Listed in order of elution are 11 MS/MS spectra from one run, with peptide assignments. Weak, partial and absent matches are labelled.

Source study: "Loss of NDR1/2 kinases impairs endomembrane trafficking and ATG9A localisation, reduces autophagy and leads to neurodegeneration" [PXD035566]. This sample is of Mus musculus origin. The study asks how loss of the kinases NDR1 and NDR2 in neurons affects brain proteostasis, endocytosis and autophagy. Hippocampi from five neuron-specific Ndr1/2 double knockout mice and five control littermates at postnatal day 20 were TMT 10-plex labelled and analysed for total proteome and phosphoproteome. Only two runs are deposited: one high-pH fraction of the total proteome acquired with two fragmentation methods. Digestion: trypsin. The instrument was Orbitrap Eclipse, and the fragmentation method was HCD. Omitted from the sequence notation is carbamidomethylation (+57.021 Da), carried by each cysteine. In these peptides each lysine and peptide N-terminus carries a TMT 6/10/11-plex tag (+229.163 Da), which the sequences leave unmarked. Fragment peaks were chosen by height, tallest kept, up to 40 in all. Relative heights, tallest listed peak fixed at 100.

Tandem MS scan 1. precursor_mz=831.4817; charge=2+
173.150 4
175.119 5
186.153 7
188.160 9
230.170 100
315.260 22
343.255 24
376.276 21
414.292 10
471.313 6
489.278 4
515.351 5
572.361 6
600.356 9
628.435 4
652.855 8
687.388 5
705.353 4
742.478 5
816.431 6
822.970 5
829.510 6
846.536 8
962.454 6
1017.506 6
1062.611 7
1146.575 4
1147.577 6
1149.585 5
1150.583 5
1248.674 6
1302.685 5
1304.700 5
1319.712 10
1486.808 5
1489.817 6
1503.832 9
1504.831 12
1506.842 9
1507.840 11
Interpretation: LAGESESNLRK
Conf.: confident, 99%
Protein: Transitional endoplasmic reticulum ATPase (Vcp, Q01853)
Matched peaks: [(376.276, "y1 +K"), (846.536, "y5"), (1062.611, "y7 +SE"), (1248.674, "y9 +GE"), (1319.712, "y10 +A"), (343.255, "b1 +L"), (414.292, "b2 +A"), (471.313, "b3 +G"), (600.356, "b4 +E"), (687.388, "b5 +S"), (816.431, "b6 +E"), (1017.506, "b8 +SN"), (515.351, "y2-NH3"), (628.435, "y3-NH3"), (742.478, "y4-NH3"), (829.510, "y5-NH3"), (1302.685, "y10-NH3"), (315.260, "a1"), (572.361, "a4"), (822.970, "p-NH3^2"), (230.170, "tag ion")]

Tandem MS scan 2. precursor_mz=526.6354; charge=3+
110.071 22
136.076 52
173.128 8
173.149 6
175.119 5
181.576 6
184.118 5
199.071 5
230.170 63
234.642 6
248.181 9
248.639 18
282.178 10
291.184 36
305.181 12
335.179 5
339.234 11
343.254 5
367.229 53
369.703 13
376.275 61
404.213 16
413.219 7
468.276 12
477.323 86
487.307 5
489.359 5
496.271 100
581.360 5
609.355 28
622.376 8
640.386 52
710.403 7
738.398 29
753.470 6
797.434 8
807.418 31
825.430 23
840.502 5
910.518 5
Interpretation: HEIESLYTK
Conf.: confident, 99%
Protein: Serine/threonine-protein kinase WNK1 (Wnk1, P83741)
Matched peaks: [(376.275, "y1 +K"), (477.323, "y2 +T"), (640.386, "y3 +Y"), (753.470, "y4 +L"), (840.502, "y5 +S"), (367.229, "b1 +H"), (184.118, "b1^2"), (496.271, "b2 +E"), (248.639, "b2^2"), (609.355, "b3 +I"), (305.181, "b3^2"), (738.398, "b4 +E"), (369.703, "b4^2"), (825.430, "b5 +S"), (413.219, "b5^2"), (622.376, "y3-H2O"), (807.418, "b5-H2O"), (404.213, "b5-H2O^2"), (339.234, "a1"), (468.276, "a2"), (581.360, "a3"), (710.403, "a4"), (797.434, "a5"), (110.071, "imm. H"), (136.076, "imm. Y"), (230.170, "tag ion")]

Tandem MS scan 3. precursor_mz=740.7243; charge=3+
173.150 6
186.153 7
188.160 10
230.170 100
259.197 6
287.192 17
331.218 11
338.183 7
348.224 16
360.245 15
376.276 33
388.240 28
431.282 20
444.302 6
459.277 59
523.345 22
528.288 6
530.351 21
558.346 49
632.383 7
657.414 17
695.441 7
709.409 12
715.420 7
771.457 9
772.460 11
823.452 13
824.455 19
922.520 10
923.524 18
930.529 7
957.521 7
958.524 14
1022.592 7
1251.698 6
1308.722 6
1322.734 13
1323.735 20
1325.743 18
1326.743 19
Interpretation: TLSTM(ox)IASDTSGDYRK
Conf.: fairly confident, 90%
Protein: Annexin A7 (Anxa7, Q07076)
Matched peaks: [(376.276, "y1 +K"), (695.441, "y3 +YR"), (348.224, "y3^2"), (528.288, "y7^2"), (331.218, "b1 +T"), (444.302, "b2 +L"), (632.383, "b4 +ST"), (715.420, "b5-CH4SO"), (230.170, "tag ion")]
Likely co-fragmented peptide: GTAVVNGEFK, charge 2, m/z 740.43; its peaks: b2 388.240, b3 459.277, y2 523.345, b4 558.346, b5 657.414, y4 709.409, b6 771.457, y5 823.452, y6 922.520, b8 957.521

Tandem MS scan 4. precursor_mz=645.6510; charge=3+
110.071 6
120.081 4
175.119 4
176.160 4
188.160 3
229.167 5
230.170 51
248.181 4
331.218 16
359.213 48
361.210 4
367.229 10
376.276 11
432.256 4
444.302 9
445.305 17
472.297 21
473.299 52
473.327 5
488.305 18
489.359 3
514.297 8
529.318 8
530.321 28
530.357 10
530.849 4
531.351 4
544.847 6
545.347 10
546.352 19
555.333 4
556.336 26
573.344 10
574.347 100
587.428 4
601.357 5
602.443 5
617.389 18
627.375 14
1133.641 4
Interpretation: HFICEGCEQLLSGR
Conf.: fairly confident, 90%
Protein: LIM and cysteine-rich domains protein 1 (Lmcd1, Q8VEE1)
Matched peaks: [(175.119, "y1 +R"), (432.256, "y4 +LSG"), (367.229, "b1 +H"), (514.297, "b2 +F"), (627.375, "b3 +I"), (110.071, "imm. H"), (120.081, "imm. F"), (230.170, "tag ion")]

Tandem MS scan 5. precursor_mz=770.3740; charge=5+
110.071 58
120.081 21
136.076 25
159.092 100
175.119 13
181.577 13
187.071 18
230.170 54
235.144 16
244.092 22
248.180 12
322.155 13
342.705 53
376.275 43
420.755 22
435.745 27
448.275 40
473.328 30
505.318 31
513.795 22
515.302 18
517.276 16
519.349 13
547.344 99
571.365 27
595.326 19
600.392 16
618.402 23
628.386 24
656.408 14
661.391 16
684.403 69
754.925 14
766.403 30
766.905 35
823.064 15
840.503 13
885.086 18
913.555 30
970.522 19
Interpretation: RAFVHWYVGEGMEEGEFSEAREDM(ox)AALEK
Conf.: tentative, 55%
Alternatives: RAFVHWYVGEGM(ox)EEGEFSEAREDMAALEK (doubtful, 35%)
The site of the modification is ambiguous.
Matched peaks for the leading candidate: [(376.275, "y1 +K"), (505.318, "y2 +E"), (618.402, "y3 +L"), (840.503, "b5"), (420.755, "b5^2"), (513.795, "b6^2 +W"), (595.326, "b7^2 +Y"), (766.403, "b11^2"), (600.392, "y3-H2O"), (244.092, "int(GEG)"), (110.071, "imm. H"), (120.081, "imm. F"), (136.076, "imm. Y"), (159.092, "imm. W"), (230.170, "tag ion"), (766.905, "b11^2 isotope")]

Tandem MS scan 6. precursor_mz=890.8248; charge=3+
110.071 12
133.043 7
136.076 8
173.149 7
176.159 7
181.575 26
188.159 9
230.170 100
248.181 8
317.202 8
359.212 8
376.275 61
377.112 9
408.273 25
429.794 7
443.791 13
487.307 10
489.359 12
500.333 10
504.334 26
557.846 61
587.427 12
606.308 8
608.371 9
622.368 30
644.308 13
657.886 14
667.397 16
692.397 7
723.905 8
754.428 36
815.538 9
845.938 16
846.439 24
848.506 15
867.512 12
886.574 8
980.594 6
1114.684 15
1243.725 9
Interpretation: KVEALDEACTDLLSYQK
Conf.: confident, 99%
Protein: Phosphorylase b kinase regulatory subunit alpha, skeletal muscle isoform (Phka1, P18826)
Matched peaks: [(376.275, "y1 +K"), (504.334, "y2 +Q"), (667.397, "y3 +Y"), (754.428, "y4 +S"), (867.512, "y5 +L"), (980.594, "y6 +L"), (587.427, "b1 +K"), (815.538, "b3 +VE"), (408.273, "b3^2"), (886.574, "b4 +A"), (443.791, "b4^2"), (500.333, "b5^2 +L"), (1114.684, "b6 +D"), (557.846, "b6^2"), (1243.725, "b7 +E"), (622.368, "b7^2"), (657.886, "b8^2 +A"), (845.938, "b11^2 +CTD"), (487.307, "y2-NH3"), (377.112, "int(CTD)"), (133.043, "imm. C(cam)"), (136.076, "imm. Y"), (230.170, "tag ion"), (846.439, "b11^2 isotope")]

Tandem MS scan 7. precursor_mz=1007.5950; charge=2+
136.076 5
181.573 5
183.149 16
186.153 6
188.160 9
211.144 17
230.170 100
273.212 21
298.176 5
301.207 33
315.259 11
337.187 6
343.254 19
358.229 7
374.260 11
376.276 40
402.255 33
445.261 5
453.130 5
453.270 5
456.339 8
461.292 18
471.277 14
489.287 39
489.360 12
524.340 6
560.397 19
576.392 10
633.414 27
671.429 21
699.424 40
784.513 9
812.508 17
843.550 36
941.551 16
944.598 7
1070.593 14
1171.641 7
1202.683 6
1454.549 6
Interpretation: ATSPLIEETPIGSIK
Conf.: confident, 99%
Protein: Ankyrin-2 (Ank2, Q8C8R3)
Matched peaks: [(376.276, "y1 +K"), (489.360, "y2 +I"), (576.392, "y3 +S"), (633.414, "y4 +G"), (843.550, "y6 +PI"), (944.598, "y7 +T"), (1202.683, "y9 +EE"), (301.207, "b1 +A"), (402.255, "b2 +T"), (489.287, "b3 +S"), (699.424, "b5 +PL"), (812.508, "b6 +I"), (941.551, "b7 +E"), (1070.593, "b8 +E"), (1171.641, "b9 +T"), (471.277, "b3-H2O"), (273.212, "a1"), (374.260, "a2"), (461.292, "a3"), (671.429, "a5"), (784.513, "a6"), (183.149, "int(PL-CO)"), (211.144, "int(PL)"), (298.176, "int(SPL)"), (453.270, "int(PLIE)"), (230.170, "tag ion")]

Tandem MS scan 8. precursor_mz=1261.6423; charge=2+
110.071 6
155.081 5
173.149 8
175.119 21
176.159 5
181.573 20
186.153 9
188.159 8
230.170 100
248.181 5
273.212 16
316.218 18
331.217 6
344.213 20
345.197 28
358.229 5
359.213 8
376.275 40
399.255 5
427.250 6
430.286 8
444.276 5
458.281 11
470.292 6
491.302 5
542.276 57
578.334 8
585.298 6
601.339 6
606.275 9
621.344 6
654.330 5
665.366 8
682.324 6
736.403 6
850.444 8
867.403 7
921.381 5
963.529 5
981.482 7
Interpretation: NM(ox)DPLNDNVTSLLNASSDK
Conf.: confident, 99%
Protein: Myosin-11 (Myh11, O08638)
Matched peaks: [(376.275, "y1 +K"), (491.302, "y2 +D"), (578.334, "y3 +S"), (665.366, "y4 +S"), (736.403, "y5 +A"), (850.444, "y6 +N"), (963.529, "y7 +L"), (344.213, "b1 +N"), (606.275, "b3 +M(ox)D"), (427.250, "b2-CH4SO"), (542.276, "b3-CH4SO"), (981.482, "b7-CH4SO"), (316.218, "a1"), (230.170, "tag ion")]

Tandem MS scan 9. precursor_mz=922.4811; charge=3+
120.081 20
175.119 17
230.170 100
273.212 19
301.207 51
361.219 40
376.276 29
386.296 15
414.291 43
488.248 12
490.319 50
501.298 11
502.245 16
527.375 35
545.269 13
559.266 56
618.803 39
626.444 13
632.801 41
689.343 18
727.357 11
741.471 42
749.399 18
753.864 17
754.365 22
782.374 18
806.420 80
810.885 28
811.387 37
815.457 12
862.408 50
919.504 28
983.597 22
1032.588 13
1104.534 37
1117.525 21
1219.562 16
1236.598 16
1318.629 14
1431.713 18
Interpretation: RDENVCNFLEGGLLIGGSDNK
Conf.: confident, 99%
Protein: AP-3 complex subunit sigma-1 (Ap3s1, Q9DCR2)
Matched peaks: [(376.276, "y1 +K"), (490.319, "y2 +N"), (749.399, "y5 +GSD"), (806.420, "y6 +G"), (919.504, "y7 +I"), (1032.588, "y8 +L"), (501.298, "b2 +RD"), (502.245, "b6^2"), (1117.525, "b7 +N"), (559.266, "b7^2"), (632.801, "b8^2 +F"), (689.343, "b9^2 +L"), (753.864, "b10^2 +E"), (782.374, "b11^2 +G"), (810.885, "b12^2 +G"), (727.357, "b4-NH3"), (120.081, "imm. F"), (230.170, "tag ion"), (754.365, "b10^2 isotope"), (811.387, "b12^2 isotope")]
Likely co-fragmented peptide: AILVDLEPGTMDSVR, charge 2, m/z 923.00; its peaks: y1 175.119, y3 361.219, b2 414.291, b3 527.375, b4 626.444, b5 741.471, y8 862.408, b7 983.597, y10 1104.534, y11 1219.562, y12 1318.629, y13 1431.713

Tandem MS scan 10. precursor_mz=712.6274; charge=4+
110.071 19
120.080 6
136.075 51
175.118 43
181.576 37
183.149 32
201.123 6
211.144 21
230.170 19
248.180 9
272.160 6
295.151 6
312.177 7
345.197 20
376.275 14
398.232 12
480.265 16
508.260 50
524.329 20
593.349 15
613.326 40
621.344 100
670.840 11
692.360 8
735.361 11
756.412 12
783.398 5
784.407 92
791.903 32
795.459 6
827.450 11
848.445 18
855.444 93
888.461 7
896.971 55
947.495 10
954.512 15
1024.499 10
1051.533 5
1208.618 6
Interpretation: DYIYAVTPLLEDALMDRDLVHR
Conf.: confident, 99%
Protein: Splicing factor 3B subunit 1 (Sf3b1, Q99NB9)
Matched peaks: [(175.118, "y1 +R"), (312.177, "y2 +H"), (524.329, "y4 +LV"), (795.459, "y6 +RD"), (398.232, "y6^2"), (613.326, "y10^2"), (670.840, "y11^2 +D"), (735.361, "y12^2 +E"), (791.903, "y13^2 +L"), (848.445, "y14^2 +L"), (896.971, "y15^2 +P"), (947.495, "y16^2 +T"), (345.197, "b1 +D"), (508.260, "b2 +Y"), (621.344, "b3 +I"), (784.407, "b4 +Y"), (855.444, "b5 +A"), (954.512, "b6 +V"), (295.151, "y2-NH3"), (1024.499, "y8-NH3"), (1208.618, "y10-NH3"), (888.461, "y15-NH3^2"), (480.265, "a2"), (593.349, "a3"), (756.412, "a4"), (827.450, "a5"), (183.149, "int(PL-CO)"), (201.123, "int(VT)"), (211.144, "int(PL)"), (272.160, "int(AVT)"), (110.071, "imm. H"), (136.075, "imm. Y"), (230.170, "tag ion")]

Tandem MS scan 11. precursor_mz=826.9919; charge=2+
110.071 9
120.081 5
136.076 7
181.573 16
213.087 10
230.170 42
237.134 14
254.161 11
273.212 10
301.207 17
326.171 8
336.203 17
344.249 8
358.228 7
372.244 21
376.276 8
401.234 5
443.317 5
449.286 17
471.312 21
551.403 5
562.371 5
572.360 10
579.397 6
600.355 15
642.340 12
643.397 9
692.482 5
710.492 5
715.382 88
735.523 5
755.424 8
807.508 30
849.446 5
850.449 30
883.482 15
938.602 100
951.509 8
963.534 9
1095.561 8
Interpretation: AAVEDPRVLLLDL
Conf.: fairly confident, 90%
Protein: Dihydrolipoyllysine-residue succinyltransferase component of 2-oxoglutarate dehydrogenase complex, mitochondrial (Dlst, Q9D2G2)
Matched peaks: [(938.602, "y8"), (301.207, "b1 +A"), (372.244, "b2 +A"), (471.312, "b3 +V"), (600.355, "b4 +E"), (715.382, "b5 +D"), (951.509, "b7-NH3"), (273.212, "a1"), (344.249, "a2"), (443.317, "a3"), (572.360, "a4"), (213.087, "int(DP)"), (254.161, "int(PR)"), (579.397, "int(PRVLL)"), (692.482, "int(PRVLLL)"), (230.170, "tag ion")]